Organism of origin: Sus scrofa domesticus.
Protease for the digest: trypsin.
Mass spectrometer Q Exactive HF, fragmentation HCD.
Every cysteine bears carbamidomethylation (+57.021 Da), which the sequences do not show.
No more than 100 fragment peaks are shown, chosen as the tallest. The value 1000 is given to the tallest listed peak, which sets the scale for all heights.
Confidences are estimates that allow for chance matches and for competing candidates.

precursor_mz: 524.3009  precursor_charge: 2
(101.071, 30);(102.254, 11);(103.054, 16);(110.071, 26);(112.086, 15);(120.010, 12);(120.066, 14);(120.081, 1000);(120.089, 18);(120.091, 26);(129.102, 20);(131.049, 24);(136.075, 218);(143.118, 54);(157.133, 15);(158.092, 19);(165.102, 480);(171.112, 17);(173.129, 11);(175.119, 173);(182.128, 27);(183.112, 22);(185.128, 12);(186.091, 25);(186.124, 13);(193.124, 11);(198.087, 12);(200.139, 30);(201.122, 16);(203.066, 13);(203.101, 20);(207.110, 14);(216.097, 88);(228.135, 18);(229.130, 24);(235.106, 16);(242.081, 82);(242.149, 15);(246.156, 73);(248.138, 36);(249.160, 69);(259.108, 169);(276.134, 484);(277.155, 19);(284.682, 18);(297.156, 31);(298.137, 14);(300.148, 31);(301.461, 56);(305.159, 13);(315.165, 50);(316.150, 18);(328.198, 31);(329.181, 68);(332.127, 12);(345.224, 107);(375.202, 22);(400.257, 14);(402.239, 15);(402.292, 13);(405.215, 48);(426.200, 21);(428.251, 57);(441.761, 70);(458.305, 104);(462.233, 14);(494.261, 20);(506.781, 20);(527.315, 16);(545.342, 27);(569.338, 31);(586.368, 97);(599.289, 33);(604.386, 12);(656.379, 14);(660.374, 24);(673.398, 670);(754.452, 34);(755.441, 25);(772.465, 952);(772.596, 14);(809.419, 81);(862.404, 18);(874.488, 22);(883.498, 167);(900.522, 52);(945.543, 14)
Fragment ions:
120.081  imm(F)
772.465  y7
673.398  y6
276.134  b2
175.119  y1
259.108  b2-NH3
883.498  y8-NH3
345.224  y3
458.305  y4
586.368  y5
216.097  internal SQ
246.156  y2
441.761  y8-H2O++
329.181  internal SQI
428.251  internal VSQI
143.118  internal VA-CO
900.522  y8
315.165  internal QVS
248.138  a2
754.452  y7-H2O
569.338  y5-NH3
297.156  internal QVS-H2O
328.198  y3-NH3
101.071  imm(Q)
200.139  internal QV-CO
755.441  y7-NH3
229.130  y2-NH3
375.202  b3
158.092  y1-NH3
228.135  internal QV
171.112  internal VA
112.086  imm(R-NH3)
242.149  internal QI
462.233  b4
198.087  internal SQ-H2O
Peptide candidates:
1. FQVSQIVAR	0.99
Mods: none; Chemical formula: C47H78N14O13; Theoretical neutral mass: 1046.5873 Da; Explained intensity: 72%; Bond coverage: 8 of 8; Order not shown by the fragments: none